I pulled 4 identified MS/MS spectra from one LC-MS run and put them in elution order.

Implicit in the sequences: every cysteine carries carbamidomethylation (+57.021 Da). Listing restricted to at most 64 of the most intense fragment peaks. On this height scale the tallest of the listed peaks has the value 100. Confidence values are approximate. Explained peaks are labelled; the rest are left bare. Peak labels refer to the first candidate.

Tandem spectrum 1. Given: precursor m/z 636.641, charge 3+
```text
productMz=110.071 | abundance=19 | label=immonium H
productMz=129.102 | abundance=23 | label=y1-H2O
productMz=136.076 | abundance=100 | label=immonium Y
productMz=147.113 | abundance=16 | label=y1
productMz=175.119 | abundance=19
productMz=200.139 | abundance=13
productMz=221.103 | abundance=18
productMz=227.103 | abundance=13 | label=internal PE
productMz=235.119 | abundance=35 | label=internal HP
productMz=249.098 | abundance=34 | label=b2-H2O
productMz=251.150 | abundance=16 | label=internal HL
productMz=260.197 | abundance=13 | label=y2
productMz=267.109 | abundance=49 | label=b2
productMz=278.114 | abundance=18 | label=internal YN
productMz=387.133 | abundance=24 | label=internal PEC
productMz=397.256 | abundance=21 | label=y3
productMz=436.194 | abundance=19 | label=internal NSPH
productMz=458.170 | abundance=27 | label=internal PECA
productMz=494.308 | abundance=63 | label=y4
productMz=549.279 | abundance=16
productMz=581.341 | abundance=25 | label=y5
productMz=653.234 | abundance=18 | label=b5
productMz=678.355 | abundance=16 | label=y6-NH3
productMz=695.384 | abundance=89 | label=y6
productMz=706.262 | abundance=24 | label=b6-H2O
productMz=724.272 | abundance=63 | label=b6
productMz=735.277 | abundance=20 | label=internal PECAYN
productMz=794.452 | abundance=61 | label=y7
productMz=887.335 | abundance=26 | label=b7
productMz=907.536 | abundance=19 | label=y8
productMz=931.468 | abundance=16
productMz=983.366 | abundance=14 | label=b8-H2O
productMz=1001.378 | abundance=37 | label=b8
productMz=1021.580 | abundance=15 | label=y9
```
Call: EHPECAYNLVNSPHLK
Estimated confidence: secure
Molecular formula: C83H126N24O26S | Organism: Homo sapiens | Stretches of unproven order: E1-H2, P3-C5

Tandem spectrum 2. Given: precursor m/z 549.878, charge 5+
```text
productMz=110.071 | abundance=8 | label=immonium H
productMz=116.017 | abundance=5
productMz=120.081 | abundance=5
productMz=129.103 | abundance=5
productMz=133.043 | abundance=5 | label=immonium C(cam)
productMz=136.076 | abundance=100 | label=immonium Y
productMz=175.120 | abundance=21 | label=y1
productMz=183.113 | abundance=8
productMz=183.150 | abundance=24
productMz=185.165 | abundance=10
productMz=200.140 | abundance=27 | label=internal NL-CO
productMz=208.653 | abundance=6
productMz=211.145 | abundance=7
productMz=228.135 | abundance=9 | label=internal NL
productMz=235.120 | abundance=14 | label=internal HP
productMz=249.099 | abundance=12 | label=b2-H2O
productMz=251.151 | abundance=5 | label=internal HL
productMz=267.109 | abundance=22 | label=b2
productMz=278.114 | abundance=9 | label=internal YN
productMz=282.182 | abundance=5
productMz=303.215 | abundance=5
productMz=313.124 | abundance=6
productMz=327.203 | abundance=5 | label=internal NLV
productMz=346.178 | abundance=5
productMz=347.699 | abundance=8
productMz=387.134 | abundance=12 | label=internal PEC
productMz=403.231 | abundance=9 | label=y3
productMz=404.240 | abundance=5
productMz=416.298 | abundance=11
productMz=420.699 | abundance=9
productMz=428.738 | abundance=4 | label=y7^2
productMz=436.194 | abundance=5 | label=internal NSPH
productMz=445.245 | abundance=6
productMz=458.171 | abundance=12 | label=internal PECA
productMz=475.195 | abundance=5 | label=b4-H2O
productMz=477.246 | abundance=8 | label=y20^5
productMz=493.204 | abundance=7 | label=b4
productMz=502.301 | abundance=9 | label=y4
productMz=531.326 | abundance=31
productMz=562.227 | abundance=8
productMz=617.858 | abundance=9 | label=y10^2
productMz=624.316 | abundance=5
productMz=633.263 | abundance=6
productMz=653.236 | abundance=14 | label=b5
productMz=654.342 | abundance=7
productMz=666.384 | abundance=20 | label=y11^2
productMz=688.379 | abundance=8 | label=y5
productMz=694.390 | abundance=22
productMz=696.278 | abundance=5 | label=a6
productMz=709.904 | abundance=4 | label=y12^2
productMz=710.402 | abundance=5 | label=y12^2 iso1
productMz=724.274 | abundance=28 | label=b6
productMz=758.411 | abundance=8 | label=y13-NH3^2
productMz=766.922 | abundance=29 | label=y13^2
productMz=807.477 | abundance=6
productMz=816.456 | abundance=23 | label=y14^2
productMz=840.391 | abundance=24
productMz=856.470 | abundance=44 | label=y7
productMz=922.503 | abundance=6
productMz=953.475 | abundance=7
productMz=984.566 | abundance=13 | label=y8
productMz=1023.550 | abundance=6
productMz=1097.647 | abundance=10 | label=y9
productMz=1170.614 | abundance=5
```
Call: EHPECAYNLVNSPHLKPAWVLDR
Estimated confidence: secure
Molecular formula: C123H185N35O35S | Organism: Homo sapiens | Stretches of unproven order: E1-H2, Y7-L9, P17-A18, L21-D22

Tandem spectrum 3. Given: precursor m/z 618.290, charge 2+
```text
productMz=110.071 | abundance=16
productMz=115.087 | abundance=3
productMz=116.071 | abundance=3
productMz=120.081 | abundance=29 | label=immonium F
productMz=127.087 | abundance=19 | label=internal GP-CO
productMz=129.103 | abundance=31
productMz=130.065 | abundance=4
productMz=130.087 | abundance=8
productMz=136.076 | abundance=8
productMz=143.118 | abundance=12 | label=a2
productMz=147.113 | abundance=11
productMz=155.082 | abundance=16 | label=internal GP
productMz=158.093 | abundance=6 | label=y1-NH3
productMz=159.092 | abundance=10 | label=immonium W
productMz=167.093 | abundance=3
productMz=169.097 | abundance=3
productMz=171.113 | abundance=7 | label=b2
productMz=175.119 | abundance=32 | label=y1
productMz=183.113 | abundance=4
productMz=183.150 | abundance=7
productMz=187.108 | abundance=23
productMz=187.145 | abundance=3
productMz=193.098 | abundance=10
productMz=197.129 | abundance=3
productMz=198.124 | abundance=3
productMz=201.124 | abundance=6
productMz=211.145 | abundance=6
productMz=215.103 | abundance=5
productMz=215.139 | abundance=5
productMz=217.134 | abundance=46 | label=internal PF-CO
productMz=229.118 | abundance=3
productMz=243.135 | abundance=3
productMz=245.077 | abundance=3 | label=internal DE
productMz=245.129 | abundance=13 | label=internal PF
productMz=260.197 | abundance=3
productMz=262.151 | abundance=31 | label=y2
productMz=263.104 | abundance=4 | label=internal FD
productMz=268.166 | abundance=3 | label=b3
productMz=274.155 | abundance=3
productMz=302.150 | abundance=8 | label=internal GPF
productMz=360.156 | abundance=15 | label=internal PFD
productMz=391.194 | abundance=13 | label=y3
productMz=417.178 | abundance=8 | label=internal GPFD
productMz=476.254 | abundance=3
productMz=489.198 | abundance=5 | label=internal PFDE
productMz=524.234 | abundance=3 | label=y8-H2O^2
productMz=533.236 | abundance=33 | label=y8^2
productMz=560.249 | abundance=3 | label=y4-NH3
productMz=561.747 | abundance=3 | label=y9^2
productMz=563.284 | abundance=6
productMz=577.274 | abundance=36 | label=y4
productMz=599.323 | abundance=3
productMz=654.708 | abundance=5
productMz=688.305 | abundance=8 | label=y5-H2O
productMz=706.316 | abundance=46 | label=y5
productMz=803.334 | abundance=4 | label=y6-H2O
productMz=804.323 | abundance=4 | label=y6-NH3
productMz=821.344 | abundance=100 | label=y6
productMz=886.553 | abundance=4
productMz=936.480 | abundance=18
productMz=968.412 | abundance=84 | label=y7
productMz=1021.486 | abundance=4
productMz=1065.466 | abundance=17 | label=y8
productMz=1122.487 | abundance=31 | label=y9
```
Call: LGPFDEWESR
Estimated confidence: secure
Molecular formula: C56H78N14O18 | Organism: Homo sapiens | Stretches of unproven order: none

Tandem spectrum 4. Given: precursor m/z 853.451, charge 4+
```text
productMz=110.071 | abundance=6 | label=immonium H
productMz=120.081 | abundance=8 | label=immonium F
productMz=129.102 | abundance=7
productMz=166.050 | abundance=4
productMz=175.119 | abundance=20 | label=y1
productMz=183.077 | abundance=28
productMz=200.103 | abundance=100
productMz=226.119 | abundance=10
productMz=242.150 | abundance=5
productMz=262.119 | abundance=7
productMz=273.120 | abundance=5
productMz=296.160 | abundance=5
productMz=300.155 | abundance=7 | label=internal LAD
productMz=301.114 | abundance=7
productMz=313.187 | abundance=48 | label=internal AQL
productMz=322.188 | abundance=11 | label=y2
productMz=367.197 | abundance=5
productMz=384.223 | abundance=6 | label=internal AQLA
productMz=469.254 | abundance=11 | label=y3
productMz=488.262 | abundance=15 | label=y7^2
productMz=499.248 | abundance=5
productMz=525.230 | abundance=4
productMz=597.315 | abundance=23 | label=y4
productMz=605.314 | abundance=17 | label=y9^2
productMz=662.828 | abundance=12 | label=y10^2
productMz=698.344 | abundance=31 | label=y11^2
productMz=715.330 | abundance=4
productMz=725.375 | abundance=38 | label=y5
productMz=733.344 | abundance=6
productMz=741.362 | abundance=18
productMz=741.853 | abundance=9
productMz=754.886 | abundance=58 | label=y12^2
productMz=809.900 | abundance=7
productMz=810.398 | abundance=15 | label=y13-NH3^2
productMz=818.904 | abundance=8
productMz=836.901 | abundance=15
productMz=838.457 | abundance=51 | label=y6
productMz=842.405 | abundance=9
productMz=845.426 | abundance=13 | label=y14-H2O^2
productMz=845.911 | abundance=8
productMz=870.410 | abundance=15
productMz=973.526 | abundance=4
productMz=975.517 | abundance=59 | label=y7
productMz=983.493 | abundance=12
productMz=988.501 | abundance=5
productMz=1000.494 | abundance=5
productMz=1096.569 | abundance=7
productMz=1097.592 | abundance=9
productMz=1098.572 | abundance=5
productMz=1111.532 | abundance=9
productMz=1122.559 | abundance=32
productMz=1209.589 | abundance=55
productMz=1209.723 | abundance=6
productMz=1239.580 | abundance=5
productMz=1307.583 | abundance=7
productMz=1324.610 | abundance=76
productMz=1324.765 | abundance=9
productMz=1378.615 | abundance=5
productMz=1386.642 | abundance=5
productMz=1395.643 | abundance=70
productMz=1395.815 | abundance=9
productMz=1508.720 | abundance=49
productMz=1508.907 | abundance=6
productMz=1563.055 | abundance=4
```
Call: RRNALHERAMRRRAQLADSFHLQQFFR
Estimated confidence: probable
Molecular formula: C147H236N56O37S | Organism: Homo sapiens | Stretches of unproven order: R1-Q15, S19-F20

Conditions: The analysed material came from Homo sapiens. The sample: clinical group: histologically normal; time: adult; material: retina; extract: SDS-PAGE gel protein fractionation; method: gel fractionation, LTQ Orbitrap Elite; fraction: 04. Fragmented using HCD.